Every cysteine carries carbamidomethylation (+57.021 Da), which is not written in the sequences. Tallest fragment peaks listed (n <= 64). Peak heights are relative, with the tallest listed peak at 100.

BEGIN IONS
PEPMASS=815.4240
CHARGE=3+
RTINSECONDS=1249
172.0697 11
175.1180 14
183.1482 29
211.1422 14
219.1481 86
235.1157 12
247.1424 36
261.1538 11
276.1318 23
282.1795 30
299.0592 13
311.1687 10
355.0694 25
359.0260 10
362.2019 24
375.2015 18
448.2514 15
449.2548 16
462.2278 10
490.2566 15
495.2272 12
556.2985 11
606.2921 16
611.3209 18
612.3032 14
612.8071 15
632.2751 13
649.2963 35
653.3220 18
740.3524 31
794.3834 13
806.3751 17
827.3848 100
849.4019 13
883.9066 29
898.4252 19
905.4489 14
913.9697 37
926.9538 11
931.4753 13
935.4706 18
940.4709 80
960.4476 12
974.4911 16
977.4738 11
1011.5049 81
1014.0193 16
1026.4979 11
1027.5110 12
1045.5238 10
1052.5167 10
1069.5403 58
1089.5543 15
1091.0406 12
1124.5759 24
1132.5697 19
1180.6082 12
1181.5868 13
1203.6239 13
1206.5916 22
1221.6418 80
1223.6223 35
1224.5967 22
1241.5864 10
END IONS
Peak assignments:
261.1538 → y2
362.2019 → y3
490.2566 → y4
653.3220 → y5
740.3524 → y6
827.3848 → y7
940.4709 → y8
1011.5049 → y9
1124.5759 → y10
1221.6418 → y11
611.3209 → y11^2
935.4706 → y16^2
247.1424 → b2
375.2015 → b3
462.2278 → b4
1052.5167 → b9
1223.6223 → b10
612.3032 → b10^2
1203.6239 → y11-18
926.9538 → y16-17^2
1091.0406 → y19-17^2
1206.5916 → b10-17
219.1481 → a2
183.1482 → LP-28 internal
211.1422 → LP internal
235.1157 → PH internal
276.1318 → FQ internal
282.1795 → PLA internal
612.8071 → b10^2+i
Call: VFQSLPHENK[Carbamyl]PLALSSYQTNK [90%]
Elemental formula: C109H170N30O34
Monoisotopic mass: 2443.2496 Da
Precursor error: +0.2 ppm
Backbone bonds with an ion: 15 of 20
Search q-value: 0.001
From protein: Cystatin B (CSTB, A0A8C0PP51)
Protein positions: 69-89
Taxon: Canis lupus
Measured neutral mass: 2443.250 Da
Residues whose order the peaks leave open: V1-F2, P6-N9, N20-K21

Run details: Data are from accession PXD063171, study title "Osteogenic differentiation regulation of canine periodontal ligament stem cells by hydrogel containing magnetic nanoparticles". Biological source: Canis lupus lupus. Sample details: material: periodontal ligament stem cells. The protease here was trypsin. Spectra were acquired on Q Exactive.